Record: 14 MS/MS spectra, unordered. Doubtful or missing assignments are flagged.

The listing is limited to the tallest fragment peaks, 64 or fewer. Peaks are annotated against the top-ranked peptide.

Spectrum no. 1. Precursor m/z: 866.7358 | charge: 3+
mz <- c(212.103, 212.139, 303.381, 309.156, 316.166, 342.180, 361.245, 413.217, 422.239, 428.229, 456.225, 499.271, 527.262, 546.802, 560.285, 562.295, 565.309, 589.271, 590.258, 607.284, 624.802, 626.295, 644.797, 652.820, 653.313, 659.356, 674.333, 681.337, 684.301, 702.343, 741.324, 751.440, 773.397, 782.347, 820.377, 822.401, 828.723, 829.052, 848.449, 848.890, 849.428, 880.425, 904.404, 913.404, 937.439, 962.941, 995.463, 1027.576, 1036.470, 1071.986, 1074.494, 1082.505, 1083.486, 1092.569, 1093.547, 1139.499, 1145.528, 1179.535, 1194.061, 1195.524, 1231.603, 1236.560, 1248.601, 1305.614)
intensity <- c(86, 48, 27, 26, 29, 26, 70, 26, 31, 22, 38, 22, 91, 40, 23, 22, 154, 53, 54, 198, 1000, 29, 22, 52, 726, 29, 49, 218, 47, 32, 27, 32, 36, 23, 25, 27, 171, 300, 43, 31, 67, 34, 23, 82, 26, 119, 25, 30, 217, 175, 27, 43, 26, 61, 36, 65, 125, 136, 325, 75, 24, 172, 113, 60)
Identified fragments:
653.313	y11^2+
1194.061	y20^2+
829.052	y21^3+ isotope
1036.470	y17^2+
1071.986	y18^2+
828.723	y21^3+
565.309	y5
1145.528	y19^2+
962.941	y16^2+
527.262	b6
212.103	b3
913.404	y15^2+
1305.614	y11
674.333	b7
456.225	b5
773.397	b8
848.890	y14^2+
316.166	PFA internal
659.356	PPFAFV internal
342.180	PPF internal
413.217	PPFA internal
309.156	b4
937.439	y8
904.404	y15-18^2+
560.285	PPFAF internal
644.797	y11-17^2+
428.229	a5
Peptide: GGPPFAFVEFEDPRDAE[Carbamidomethyl]DAVYGR (0.15); else GGPPFAFVE[Carbamidomethyl]FEDPRDAEDAVYGR (0.05); else GGPPFAFVEFEDPRDAED[Carbamidomethyl]AVYGR (0.05); else GGPPFAFVEFE[Carbamidomethyl]DPRDAEDAVYGR (0.05); else other (0.70)
Too few site-determining ions to place the modification firmly.

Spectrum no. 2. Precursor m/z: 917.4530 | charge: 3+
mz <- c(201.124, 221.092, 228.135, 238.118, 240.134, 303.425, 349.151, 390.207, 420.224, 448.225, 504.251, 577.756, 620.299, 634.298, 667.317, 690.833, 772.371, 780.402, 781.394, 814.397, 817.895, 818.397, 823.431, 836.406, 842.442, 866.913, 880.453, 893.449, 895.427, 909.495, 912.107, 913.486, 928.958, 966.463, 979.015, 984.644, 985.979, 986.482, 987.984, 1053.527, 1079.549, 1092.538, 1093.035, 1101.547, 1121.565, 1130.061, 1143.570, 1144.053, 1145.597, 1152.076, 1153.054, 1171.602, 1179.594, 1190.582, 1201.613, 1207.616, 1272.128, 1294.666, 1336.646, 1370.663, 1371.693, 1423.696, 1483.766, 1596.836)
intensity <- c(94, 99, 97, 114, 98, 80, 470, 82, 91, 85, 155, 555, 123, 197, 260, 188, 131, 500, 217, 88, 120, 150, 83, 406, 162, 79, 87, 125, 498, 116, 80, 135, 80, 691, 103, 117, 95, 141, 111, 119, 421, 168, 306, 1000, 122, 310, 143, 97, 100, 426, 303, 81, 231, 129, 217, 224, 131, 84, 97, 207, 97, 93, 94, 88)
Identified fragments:
1101.547	y19^2+
966.463	y9
780.402	y7
895.427	y8
349.151	b3
1152.076	y20^2+
1079.549	y10
1093.035	y19-17^2+
667.317	y6
1207.616	y11
1201.613	y21^2+
1370.663	y12
1092.538	y19-18^2+
504.251	y5
1143.570	y20-17^2+
1190.582	y11-17
221.092	b2
228.135	QV internal
201.124	VT internal
1483.766	y13
420.224	a4
1596.836	y14
448.225	b4
390.207	y4
866.913	y15-17^2+
Peptide: YGQVTPLEIDILYQLADLYNASGR and a potassium ion in place of a proton (+37.956 Da), position not fixed by the fragments (0.90)

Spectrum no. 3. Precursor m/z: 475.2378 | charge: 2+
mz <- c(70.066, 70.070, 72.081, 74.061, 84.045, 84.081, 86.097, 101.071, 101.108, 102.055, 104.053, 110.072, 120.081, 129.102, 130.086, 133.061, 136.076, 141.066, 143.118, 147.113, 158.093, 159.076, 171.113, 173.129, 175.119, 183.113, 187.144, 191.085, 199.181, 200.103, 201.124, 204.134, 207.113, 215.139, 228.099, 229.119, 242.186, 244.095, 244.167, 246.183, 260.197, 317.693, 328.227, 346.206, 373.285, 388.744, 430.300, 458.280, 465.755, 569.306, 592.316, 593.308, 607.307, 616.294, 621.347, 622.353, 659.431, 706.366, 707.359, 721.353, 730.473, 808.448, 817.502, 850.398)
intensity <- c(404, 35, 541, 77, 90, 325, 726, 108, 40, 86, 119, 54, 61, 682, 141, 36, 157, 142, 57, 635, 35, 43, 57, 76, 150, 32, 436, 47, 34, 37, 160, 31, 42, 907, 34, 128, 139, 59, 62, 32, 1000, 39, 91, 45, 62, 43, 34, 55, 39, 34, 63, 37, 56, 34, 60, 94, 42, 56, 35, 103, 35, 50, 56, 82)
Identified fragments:
260.197	y2
86.097	immonium L/I
129.102	y1-18
147.113	y1
72.081	immonium V
84.081	immonium K-17
201.124	a2
130.086	y1-17
242.186	y2-18
229.119	b2
721.353	y6
84.045	immonium E-18
102.055	immonium E
850.398	y7
592.316	y5
101.108	immonium K
Peptide: VEESC[Propionamide]AIK (0.70); else other (0.30)

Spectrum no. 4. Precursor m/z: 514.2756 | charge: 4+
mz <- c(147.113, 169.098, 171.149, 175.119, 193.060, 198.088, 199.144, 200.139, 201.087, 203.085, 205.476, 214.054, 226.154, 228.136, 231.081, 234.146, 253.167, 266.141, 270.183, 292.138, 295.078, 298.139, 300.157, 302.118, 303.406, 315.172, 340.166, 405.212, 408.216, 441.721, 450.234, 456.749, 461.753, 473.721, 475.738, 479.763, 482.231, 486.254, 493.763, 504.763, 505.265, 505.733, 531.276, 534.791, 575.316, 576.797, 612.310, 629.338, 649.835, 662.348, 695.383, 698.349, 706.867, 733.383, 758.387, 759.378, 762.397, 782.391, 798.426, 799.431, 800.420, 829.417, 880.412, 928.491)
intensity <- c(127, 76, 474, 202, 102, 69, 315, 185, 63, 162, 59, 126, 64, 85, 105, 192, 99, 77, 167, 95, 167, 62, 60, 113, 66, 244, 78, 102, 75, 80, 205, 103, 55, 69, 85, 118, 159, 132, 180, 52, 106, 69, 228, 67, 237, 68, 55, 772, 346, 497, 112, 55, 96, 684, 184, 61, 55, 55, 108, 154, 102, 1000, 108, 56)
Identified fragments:
649.835	b12^2+
531.276	y5
175.119	b3-18^2+
234.146	y2
493.763	b8^2+
486.254	y10^2+
147.113	y1
695.383	b6
253.167	b2-17
266.141	y5^2+
576.797	b10-18^2+
534.791	y11^2+
612.310	b11-18^2+
762.397	b14^2+
698.349	b13^2+
Peptide: LRPEAQPH[Carbamidomethyl]PSAGPKPAESK (0.35); else other (0.65)

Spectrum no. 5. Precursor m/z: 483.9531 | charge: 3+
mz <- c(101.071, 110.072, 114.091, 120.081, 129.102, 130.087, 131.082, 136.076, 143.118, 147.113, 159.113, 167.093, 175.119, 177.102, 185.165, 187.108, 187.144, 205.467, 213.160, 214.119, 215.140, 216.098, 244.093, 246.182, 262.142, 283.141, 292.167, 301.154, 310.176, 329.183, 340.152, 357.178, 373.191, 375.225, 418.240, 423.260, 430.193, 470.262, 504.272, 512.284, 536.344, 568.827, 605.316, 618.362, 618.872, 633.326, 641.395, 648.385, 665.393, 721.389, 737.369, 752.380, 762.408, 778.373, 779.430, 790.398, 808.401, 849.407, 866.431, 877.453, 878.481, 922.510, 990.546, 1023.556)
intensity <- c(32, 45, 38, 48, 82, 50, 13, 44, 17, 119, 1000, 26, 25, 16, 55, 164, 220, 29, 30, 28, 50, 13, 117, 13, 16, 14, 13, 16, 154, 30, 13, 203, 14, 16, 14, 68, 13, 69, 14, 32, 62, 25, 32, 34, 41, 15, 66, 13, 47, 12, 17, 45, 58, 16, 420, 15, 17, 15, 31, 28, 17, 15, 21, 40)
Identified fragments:
187.144	a2
147.113	y1
129.102	y1-18
641.395	y6
215.140	b2
130.087	y1-17
110.072	immonium H
1023.556	y9
618.362	y11^2+
101.071	immonium Q
512.284	y9^2+
568.827	y10^2+
922.510	y8
418.240	y7^2+
246.182	y2
Peptide: TIVITSH[Carbamidomethyl]PGQIVK (0.75); else other (0.25)

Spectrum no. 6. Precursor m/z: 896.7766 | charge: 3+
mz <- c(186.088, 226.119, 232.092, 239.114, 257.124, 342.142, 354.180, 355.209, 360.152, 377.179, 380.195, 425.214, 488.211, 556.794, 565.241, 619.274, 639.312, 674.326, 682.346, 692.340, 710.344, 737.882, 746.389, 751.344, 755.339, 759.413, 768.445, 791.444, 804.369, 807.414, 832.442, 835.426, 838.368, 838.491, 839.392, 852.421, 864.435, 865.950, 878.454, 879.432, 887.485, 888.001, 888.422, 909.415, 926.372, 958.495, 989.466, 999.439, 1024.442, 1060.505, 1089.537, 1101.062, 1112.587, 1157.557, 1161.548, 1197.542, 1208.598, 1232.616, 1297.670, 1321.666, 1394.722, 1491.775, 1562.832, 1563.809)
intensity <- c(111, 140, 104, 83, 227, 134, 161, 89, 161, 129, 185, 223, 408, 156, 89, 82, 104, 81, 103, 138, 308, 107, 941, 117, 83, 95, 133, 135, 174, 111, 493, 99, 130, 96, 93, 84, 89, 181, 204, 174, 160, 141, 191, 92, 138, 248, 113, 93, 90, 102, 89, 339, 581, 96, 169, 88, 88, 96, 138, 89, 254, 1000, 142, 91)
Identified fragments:
1491.775	y14
746.389	y14^2+
1112.587	y10
488.211	b4
1101.062	y21^2+
1394.722	y13
958.495	y18^2+
257.124	QQ internal
425.214	PQQA internal
380.195	PPGQ internal
360.152	b3
354.180	QQP internal
887.485	y8
556.794	y10^2+
226.119	QP internal
1297.670	y12
342.142	b3-18
186.088	GQ internal
737.882	y14-17^2+
639.312	PSTPQQ internal
232.092	b2
759.413	y7
355.209	y3
1197.542	b11
755.339	b7-18
Peptide: [Carbamidomethyl]-SSQQPSTPQQAPPGQPQQGTFVAHK (0.70); else other (0.30)

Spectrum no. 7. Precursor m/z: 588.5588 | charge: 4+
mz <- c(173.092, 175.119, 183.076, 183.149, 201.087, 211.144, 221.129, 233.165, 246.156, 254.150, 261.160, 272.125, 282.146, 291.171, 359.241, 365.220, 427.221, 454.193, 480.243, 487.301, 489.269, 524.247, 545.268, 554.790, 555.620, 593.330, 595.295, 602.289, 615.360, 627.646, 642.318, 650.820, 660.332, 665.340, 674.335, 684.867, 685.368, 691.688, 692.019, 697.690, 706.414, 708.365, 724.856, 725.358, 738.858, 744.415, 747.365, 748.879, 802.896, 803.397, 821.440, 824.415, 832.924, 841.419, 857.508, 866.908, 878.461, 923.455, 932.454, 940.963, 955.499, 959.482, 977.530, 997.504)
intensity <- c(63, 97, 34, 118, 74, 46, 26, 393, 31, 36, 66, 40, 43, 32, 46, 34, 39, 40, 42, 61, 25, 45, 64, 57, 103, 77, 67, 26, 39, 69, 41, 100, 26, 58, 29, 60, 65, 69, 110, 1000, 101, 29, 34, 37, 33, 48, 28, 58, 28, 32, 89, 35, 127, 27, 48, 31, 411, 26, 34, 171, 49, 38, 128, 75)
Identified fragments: no assignments
Peptide: unassigned

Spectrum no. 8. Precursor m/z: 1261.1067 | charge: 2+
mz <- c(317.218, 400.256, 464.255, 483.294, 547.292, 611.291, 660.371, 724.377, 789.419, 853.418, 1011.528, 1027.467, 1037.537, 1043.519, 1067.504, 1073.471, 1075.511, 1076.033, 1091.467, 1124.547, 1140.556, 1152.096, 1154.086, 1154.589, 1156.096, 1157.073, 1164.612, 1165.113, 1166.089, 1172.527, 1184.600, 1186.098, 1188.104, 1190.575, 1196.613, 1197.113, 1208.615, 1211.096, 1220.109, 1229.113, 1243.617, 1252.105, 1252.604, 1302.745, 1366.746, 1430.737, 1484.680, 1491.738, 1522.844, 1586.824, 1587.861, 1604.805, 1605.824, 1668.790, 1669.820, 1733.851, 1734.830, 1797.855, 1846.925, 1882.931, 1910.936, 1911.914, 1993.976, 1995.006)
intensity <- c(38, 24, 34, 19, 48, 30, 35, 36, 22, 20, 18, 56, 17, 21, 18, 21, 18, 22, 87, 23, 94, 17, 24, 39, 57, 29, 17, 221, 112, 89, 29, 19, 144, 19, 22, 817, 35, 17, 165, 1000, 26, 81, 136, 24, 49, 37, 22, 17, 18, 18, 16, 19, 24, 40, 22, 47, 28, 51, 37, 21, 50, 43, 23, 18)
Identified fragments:
1252.604	p-17^2+
1091.467	b9
1252.105	p-18^2+
1027.467	b9-64
1797.855	b16
1910.936	b17
1668.790	b15
317.218	y3
1846.925	b17-64
1430.737	y13
724.377	y6
611.291	y5
1484.680	b13
1043.519	y19-64^2+
1882.931	a17
1073.471	b9-18
853.418	y7
1586.824	y14
1075.511	y19^2+
1037.537	y9
Peptide: EIEM[Oxidation]ASEERPPAQALEIMM[Dioxidation]GLK (0.25); else EIEM[Oxidation]ASEERPPAQALEIM[Dioxidation]MGLK (0.15); else other (0.60)
Too few site-determining ions to place the modification firmly.

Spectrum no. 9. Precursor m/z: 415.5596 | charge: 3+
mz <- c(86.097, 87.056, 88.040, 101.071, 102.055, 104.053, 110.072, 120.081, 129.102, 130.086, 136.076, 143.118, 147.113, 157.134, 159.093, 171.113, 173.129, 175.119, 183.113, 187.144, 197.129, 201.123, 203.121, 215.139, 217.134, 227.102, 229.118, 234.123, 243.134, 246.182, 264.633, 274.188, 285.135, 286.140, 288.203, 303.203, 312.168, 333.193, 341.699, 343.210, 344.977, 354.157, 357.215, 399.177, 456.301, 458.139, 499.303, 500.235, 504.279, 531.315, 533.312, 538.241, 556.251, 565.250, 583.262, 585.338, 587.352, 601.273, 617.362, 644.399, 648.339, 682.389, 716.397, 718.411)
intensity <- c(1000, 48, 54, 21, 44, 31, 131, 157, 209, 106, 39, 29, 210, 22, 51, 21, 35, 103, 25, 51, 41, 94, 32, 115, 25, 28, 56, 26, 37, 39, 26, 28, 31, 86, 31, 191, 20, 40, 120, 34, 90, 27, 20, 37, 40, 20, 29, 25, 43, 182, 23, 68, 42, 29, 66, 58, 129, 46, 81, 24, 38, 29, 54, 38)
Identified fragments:
86.097	immonium L/I
147.113	y1
129.102	y1-18
303.203	y3
531.315	y5
120.081	immonium F
110.072	immonium H
215.139	TI internal
130.086	y1-17
201.123	ID-28 internal
286.140	DIG internal
583.262	b5-18
229.118	ID internal
88.040	immonium D
187.144	TI-28 internal
87.056	a1
601.273	b5
197.129	TI-18 internal
246.182	y2
399.177	b3
285.135	FH internal
143.118	IG-28 internal
234.123	a2
644.399	y6
171.113	IG internal
Peptide: [Carbamidomethyl]-GFHTTIDIGVK (0.40); else GFH[Carbamidomethyl]TTIDIGVK (0.30); else other (0.30)
Too few site-determining ions to place the modification firmly.

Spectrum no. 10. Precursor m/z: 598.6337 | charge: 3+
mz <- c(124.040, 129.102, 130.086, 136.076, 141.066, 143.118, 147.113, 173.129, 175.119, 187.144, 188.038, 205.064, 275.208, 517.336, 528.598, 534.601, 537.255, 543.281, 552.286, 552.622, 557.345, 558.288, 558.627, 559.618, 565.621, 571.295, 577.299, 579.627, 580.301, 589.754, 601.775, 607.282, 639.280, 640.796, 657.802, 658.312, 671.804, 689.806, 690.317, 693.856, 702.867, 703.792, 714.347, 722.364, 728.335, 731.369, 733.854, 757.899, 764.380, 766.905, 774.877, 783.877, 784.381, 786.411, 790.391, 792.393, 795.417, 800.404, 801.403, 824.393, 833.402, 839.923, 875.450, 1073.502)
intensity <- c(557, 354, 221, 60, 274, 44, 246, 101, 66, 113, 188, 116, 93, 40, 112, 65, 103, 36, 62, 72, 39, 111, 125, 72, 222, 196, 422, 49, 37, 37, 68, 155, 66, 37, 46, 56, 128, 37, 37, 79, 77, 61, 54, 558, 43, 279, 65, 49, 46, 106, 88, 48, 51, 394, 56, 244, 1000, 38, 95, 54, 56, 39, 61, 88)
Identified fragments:
795.417	y14^2+
577.299	p-64^3+
786.411	y14-18^2+
129.102	y1-18
141.066	b2-64
147.113	y1
130.086	y1-17
571.295	y9-17^2+
205.064	b2
766.905	y13^2+
275.208	y2
136.076	immonium Y
824.393	b15^2+
579.627	y15^3+
757.899	y13-18^2+
517.336	y4
Peptide: GM[Oxidation]GGAFVLVLYDEIKK with a calcium ion in place of two protons (+37.947 Da); the site is not settled (0.20); else GM[Oxidation]GGAFVLVLYDELKK with a calcium ion in place of two protons (+37.947 Da); the site is not settled (0.20); else other (0.60)
These differ only by I and L, which have the same mass.

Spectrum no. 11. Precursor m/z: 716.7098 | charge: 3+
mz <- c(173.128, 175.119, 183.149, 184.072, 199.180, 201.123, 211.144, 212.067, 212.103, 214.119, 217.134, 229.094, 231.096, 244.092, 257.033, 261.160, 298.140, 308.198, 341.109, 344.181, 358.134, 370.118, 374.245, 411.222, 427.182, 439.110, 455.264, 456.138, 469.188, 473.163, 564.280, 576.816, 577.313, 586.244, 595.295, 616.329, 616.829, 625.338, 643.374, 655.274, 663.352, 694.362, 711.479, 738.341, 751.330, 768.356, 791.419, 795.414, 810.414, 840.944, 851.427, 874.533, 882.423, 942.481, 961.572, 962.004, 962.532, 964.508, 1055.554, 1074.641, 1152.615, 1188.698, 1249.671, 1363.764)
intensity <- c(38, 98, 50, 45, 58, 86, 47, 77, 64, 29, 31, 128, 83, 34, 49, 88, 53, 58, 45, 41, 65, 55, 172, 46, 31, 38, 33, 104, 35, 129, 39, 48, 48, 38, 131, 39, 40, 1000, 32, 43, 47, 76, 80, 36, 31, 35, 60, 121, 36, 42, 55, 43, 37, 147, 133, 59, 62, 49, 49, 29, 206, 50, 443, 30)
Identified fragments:
625.338	y11^2+
1249.671	y11
1152.615	y10
942.481	y8
595.295	y5
473.163	b4
229.094	b2
795.414	y7
456.138	b4-17
175.119	y1
261.160	LF internal
201.123	IS internal
212.067	b2-17
694.362	y6
358.134	b3
308.198	IPP internal
183.149	IP-28 internal
1055.554	y9
577.313	y10^2+ isotope
576.816	y10^2+
211.144	IP internal
341.109	b3-17
655.274	b6-18
616.829	y11-17^2+
616.329	y11-18^2+
586.244	b5
173.128	IS-28 internal
882.423	b8-17
768.356	b7-18
244.092	NE internal
455.264	PPLF internal
Peptide: NNEDISIIPPLFTVSVD[Dehydrated]HR (0.60); else NNEDISIIPPLFTVS[Dehydrated]VDHR (0.25); else other (0.15)
Too few site-determining ions to place the modification firmly.

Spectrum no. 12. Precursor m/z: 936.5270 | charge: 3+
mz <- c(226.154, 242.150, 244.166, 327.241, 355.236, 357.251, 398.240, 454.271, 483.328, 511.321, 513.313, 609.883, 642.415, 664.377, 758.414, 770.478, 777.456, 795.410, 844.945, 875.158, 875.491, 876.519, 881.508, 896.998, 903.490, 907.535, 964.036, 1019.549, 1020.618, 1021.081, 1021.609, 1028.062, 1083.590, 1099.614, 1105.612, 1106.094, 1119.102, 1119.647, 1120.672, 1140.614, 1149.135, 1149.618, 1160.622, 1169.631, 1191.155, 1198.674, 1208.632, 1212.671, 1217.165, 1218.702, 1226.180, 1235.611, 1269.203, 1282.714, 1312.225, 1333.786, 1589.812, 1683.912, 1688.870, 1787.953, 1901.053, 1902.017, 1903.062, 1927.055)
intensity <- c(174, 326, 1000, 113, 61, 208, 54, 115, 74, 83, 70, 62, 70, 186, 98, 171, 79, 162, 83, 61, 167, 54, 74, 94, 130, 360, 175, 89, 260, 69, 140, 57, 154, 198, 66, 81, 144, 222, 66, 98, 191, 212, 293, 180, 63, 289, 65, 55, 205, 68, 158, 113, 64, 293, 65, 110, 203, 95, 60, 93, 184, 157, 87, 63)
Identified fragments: no assignments
Peptide: no confident match

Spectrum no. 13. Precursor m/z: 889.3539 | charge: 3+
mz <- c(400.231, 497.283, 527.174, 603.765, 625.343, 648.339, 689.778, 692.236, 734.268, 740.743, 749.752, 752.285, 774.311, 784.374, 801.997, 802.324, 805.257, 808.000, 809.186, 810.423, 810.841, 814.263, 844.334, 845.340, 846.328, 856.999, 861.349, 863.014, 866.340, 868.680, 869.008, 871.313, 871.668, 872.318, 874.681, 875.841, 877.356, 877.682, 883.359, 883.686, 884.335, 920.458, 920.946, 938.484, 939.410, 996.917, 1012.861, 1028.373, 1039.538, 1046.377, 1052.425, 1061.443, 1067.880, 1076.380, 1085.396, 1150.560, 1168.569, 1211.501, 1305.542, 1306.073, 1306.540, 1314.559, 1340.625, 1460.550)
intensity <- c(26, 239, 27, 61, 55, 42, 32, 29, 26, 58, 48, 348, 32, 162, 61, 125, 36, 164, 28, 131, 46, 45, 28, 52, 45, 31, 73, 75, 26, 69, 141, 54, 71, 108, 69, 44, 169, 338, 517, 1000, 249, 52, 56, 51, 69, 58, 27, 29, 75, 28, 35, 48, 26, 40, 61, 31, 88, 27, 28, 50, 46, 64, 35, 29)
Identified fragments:
883.686	p-17^3+
883.359	p-18^3+
497.283	y4
808.000	y21^3+
810.423	y7
802.324	y14-17^2+
1168.569	y10
1039.538	y9
939.410	y16^2+
1085.396	b19^2+
996.917	y17^2+
740.743	b13-18^2+
625.343	y5
938.484	y8
749.752	b13^2+
1061.443	y18^2+
810.841	y14^2+
814.263	b14^2+
1076.380	b19-18^2+
805.257	b14-18^2+
1052.425	y18-18^2+
689.778	y12^2+
1150.560	y10-18
1028.373	b9-18
1046.377	b9
527.174	b5-18
1211.501	y21^2+
1012.861	b18-17^2+
400.231	y3
866.340	y15-18^2+
Peptide: EDGNEEDKENQGDETQGQQPPQR with a calcium ion in place of two protons (+37.947 Da) (unlocalised) (0.90)

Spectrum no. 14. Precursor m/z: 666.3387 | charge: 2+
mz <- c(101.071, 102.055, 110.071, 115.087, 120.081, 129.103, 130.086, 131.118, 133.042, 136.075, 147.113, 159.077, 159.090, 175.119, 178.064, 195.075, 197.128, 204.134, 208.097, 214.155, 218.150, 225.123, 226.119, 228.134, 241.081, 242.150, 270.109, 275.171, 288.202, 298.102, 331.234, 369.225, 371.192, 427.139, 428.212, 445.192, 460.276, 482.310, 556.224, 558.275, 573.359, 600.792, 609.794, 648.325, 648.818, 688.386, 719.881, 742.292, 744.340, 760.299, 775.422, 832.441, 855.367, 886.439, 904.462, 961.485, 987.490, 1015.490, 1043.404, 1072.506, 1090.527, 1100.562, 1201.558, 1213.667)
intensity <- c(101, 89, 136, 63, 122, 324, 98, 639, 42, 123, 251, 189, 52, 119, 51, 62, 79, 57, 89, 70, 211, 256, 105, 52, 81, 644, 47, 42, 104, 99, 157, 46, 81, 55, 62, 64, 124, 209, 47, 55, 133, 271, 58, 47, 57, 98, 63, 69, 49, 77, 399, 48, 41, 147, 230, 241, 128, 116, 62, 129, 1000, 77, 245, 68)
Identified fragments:
1090.527	y9
242.150	b2
775.422	y7
129.103	y1-18
600.792	y10-18^2+
225.123	b2-17
147.113	y1
1201.558	y10-17
904.462	y8
218.150	y2
331.234	y3
573.359	y5
1072.506	y9-18
460.276	y4
101.071	immonium Q
688.386	y6
130.086	y1-17
102.055	immonium E
214.155	a2
742.292	b6-17
445.192	ESDL internal
428.212	b3
609.794	y10^2+
855.367	b7-17
Peptide: LQE[Carbamidomethyl]ESDLELAK (0.55); else LQEE[Carbamidomethyl]SDLELAK (0.20); else other (0.25)
Too few site-determining ions to place the modification firmly.

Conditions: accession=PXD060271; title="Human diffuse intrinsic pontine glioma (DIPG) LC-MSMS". Organism of origin: Homo sapiens. The study examines how H3.3K27M oncohistones drive CREB5/ID1 expression to sustain stem-like states in diffuse intrinsic pontine glioma (DIPG) cells, and how CREB5 works with the chromatin remodeler BRG1. This dataset is an anti-Flag immunoprecipitation mass spectrometry experiment in DIPG cells, comparing a Flag-tagged bait with an empty vector control. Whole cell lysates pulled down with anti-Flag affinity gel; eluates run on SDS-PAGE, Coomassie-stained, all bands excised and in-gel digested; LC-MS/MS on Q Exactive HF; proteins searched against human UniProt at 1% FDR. Digested with trypsin. The instrument was Q Exactive HF, and the fragmentation method was HCD.